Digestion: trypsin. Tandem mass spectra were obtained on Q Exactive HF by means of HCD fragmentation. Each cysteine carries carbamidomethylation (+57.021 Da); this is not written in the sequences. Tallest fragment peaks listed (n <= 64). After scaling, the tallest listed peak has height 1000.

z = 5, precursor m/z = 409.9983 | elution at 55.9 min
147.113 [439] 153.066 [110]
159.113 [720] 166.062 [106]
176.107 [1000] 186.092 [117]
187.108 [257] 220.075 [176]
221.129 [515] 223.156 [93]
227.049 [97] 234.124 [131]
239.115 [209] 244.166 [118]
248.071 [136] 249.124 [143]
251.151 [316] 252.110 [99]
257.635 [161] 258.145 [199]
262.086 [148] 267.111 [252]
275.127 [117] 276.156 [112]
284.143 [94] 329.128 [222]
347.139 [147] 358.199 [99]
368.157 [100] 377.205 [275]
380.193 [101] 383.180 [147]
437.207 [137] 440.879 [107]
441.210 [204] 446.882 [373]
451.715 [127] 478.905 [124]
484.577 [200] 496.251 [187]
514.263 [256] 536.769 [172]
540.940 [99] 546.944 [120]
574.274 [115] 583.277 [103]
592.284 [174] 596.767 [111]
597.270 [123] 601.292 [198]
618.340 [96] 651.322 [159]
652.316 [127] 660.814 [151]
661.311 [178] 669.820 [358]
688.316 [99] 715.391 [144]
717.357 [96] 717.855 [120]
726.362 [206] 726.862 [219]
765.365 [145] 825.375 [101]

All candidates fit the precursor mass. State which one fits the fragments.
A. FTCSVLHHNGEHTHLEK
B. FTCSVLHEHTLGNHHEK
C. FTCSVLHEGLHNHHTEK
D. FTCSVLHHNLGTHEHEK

C
Matched b and y ions per candidate: 9 for A, 9 for B, 15 for C and 8 for D.

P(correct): 99%
Peak identities: y1 (147.11); internal-SV-28 (159.11); internal-SV (187.11); internal-CS-28 (220.08); a2 (221.13); internal-LH-28 (223.16); internal-HT (239.12); internal-CS (248.07); b2 (249.12); internal-LH (251.15); internal-HN (252.11); y4^2 (257.64); y2-18 (258.15); internal-TC (262.09); internal-HE (267.11); internal-HH (275.13); y2 (276.16); internal-CSV-18 (329.13); internal-CSV (347.14); internal-HTE (368.16); y3 (377.21); internal-LHE (380.19); y11^3 (446.88); y7^2 (451.72); y12^3 (484.58); y4-18 (496.25); y4 (514.26); y9^2 (536.77); y10-18^2 (592.28); y10^2 (601.29); y5 (651.32); y11-18^2 (660.81); y11-17^2 (661.31); y11^2 (669.82); y12-18^2 (717.36); y12-17^2 (717.86); y12^2 (726.36); y12^2 M+1 (726.86); y6 (765.37)